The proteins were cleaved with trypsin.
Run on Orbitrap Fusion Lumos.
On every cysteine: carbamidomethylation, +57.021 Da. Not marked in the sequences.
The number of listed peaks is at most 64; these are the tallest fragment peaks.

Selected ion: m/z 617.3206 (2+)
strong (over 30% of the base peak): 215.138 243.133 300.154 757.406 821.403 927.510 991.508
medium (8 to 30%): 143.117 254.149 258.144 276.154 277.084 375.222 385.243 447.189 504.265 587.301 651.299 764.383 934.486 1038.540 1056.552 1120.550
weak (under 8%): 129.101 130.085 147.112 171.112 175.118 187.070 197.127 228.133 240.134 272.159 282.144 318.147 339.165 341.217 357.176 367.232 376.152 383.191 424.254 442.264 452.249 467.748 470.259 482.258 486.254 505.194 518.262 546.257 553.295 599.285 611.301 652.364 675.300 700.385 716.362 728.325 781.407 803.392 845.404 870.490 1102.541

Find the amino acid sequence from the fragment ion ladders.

The precursor sits at m/z 617.3206 with charge 2+, so the neutral mass is 1232.627 Da.

y ions in order from the C-terminus, measured from water plus a proton (19.018):
y1 147.112: +128.094 = K
y2 276.154: +129.042 = E
y3 375.222: +99.068 = V
y4 504.265: +129.043 = E
y5 651.299: +147.034 = M(+15.99)
y6 764.383: +113.084 = L/I
y7 821.403: +57.020 = G
y8 934.486: +113.083 = L/I
y9 991.508: +57.022 = G
y10 1120.550: +129.042 = E
Taking the last y ion from MH+ leaves 113.08 = L/I

b series (read from the N-terminus; start 1.007, a proton):
b2 243.133: +242.126 = a gap that could be E + L/I, or K + N
b3 300.154: +57.021 = G
b5 470.259: +170.105 = a gap that could be A + V, or G + L/I

For the matched peptide, IEGIGLM(ox)EVEK, the calculated mass is 1232.632 Da. Note that the steps do not separate L from I.

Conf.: near certain
Ion assignments: 129.101 is y1-18, 130.085 is y1-17, 143.117 is int GI-28, 147.112 is y1, 171.112 is int GI, 187.070 is int EG, 215.138 is a2, 228.133 is int GIG, 243.133 is b2, 258.144 is y2-18, 272.159 is a3, 276.154 is y2, 277.084 is int M(ox)E, 282.144 is b3-18, 300.154 is b3, 318.147 is int GLM(ox), 341.217 is int GIGL, 357.176 is int EGIG, 375.222 is y3, 376.152 is int M(ox)EV, 442.264 is a5, 447.189 is int GLM(ox)E, 452.249 is b5-18, 467.748 is y8(2+), 470.259 is b5, 486.254 is y4-18, 504.265 is y4, 505.194 is int M(ox)EVE, 587.301 is y5-64, 651.299 is y5, 700.385 is y6-64, 757.406 is y7-64, 764.383 is y6, 803.392 is y7-18, 821.403 is y7, 870.490 is y8-64, 927.510 is y9-64, 934.486 is y8, 991.508 is y9, 1056.552 is y10-64, 1102.541 is y10-18, 1120.550 is y10